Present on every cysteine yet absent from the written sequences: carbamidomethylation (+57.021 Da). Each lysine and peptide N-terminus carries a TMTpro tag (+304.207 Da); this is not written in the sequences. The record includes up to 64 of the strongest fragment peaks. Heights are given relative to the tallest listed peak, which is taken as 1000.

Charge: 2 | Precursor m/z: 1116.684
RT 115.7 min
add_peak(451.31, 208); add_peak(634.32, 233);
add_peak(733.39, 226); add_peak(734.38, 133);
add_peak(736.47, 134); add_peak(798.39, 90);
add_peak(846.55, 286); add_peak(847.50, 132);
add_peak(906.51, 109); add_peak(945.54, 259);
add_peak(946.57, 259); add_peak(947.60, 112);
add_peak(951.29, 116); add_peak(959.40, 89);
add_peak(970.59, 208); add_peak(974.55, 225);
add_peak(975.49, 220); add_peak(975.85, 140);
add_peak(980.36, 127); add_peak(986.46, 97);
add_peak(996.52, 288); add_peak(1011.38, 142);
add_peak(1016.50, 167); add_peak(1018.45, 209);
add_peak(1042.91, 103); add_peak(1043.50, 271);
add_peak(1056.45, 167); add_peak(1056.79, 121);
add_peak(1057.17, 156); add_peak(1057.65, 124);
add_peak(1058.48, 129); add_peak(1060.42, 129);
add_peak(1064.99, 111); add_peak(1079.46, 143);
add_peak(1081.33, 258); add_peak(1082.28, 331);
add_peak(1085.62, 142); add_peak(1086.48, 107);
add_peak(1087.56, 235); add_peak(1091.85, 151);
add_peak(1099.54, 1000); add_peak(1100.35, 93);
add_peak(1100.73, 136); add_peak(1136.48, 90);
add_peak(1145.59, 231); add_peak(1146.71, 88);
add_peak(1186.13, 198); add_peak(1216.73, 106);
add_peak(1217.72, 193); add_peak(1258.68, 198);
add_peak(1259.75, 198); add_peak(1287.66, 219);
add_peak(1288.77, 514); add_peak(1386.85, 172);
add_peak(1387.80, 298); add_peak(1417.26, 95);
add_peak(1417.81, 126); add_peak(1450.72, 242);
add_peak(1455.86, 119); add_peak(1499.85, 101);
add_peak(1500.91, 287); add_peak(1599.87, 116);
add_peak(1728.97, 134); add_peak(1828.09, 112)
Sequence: TVEVLVAELPYVTLLLR - very likely, 90%
Modifications: only the fixed ones | Monoisotopic mass: 2231.3465 Da | Bond coverage: 7 of 16 | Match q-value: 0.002 | Protein: Transcriptional regulator, TetR family (KY5_4118, A0A291QCA0) | Location: 93-109 | Taxon: Streptomyces formicae | Precursor neutral mass: 2231.353 Da
Ions assigned:
mz,ion
846.55,b5+
945.54,b6+
1087.56,y9+
634.32,b3+
1145.59,b8+
733.39,b4+
974.55,y8+
1287.66,y11+
1258.68,b9+
1386.85,y12+
1016.50,b7+
734.38,b4+ iso1
847.50,b5+ iso1
1599.87,b12-H2O+
1216.73,y10+
1499.85,y13+
1146.71,b8+ iso1

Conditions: Species of origin: Streptomyces formicae. Recorded for this sample: material: whole-cell biomass; medium: SFM agar; time: 5 days growth. The proteins had been digested by trypsin. MS instrument: Orbitrap Eclipse | fragmentation: CID. The fragment scans are low resolution (about ±0.5 m/z).